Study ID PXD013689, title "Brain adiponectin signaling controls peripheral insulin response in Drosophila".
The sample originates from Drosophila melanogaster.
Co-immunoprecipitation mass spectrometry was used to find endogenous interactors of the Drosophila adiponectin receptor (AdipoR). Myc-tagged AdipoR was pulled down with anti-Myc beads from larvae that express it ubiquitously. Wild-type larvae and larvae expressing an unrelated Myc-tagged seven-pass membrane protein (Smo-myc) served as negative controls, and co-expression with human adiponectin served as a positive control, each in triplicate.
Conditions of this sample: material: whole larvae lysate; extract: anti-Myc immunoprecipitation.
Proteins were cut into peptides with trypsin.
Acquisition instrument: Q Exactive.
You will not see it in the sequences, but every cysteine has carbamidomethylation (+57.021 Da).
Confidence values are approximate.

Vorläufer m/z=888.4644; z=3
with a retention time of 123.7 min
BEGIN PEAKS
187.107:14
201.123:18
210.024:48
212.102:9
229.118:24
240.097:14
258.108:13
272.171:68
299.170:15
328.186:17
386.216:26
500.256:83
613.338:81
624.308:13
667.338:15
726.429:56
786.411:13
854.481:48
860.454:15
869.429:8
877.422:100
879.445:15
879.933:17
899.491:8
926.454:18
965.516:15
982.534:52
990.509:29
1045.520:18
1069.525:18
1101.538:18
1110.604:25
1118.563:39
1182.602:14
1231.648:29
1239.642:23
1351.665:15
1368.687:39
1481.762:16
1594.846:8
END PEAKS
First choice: LNQESIAQGQLIEEQQQLINNPR (very strong, 99%)
Modified residues: none
Calculated monoisotopic mass: 2662.3675 Da
Mass error: +1.5 ppm
Matched intensity: 60%
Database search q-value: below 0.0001
From protein: Fat-body protein 1 (Fbp1, Q04691)
Order not fixed by the main ion series: L1-Q10, P22-R23
Fragment matches:
y4	500.256
y5	613.338
y2	272.171
y6	726.429
y8	982.534
y7	854.481
y11	1368.687
y3	386.216
y9	1110.604
y10	1239.642
internal SI	201.123
b10	1069.525
y12	1481.762
y8-NH3	965.516
internal GQL	299.170
y11-NH3	1351.665
b6-H2O	667.338
internal QE-H2O	240.097
b11	1182.602
internal QE	258.108
internal NP	212.102
y13	1594.846
Probable co-eluting peptide: LGPNYLQIPVNCPYK/2 at m/z 888.46, with b7 786.411, y7 877.422, b8 899.491, y8 990.509, y9 1118.563, y10 1231.648